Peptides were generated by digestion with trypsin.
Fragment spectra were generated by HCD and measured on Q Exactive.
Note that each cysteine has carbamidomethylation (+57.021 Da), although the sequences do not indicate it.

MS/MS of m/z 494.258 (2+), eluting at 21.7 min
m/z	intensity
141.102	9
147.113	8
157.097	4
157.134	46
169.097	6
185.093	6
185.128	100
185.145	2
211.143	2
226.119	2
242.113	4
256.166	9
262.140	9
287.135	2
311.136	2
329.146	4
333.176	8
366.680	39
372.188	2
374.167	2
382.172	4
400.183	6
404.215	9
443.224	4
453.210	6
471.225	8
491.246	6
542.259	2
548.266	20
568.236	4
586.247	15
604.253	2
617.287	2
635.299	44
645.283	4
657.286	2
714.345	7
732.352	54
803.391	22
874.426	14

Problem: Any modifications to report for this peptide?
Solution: No reportable modification.

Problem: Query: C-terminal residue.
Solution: Lysine [K].

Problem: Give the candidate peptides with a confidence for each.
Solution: IAAPSGSAADK, 0.99

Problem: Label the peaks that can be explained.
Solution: 147.113 (y1); 262.140 (y2); 333.176 (y3); 404.215 (y4); 491.246 (y5); 548.266 (y6); 635.299 (y7); 732.352 (y8); 366.680 (y8 2+); 803.391 (y9); 874.426 (y10); 185.128 (b2); 256.166 (b3); 617.287 (y7-H2O); 714.345 (y8-H2O); 157.134 (a2); 141.102 (AP-CO internal); 157.097 (PS-CO internal); 169.097 (AP internal); 185.093 (PS internal); 242.113 (PSG internal); 287.135 (GSAA internal); 329.146 (PSGS internal); 400.183 (PSGSA internal)

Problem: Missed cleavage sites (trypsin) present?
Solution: No missed cleavages.

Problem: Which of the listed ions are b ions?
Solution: b2 and b3.

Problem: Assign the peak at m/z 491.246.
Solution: What appears at m/z 491.246 is y5, namely the last 5 residues (SAADK), charge 1+.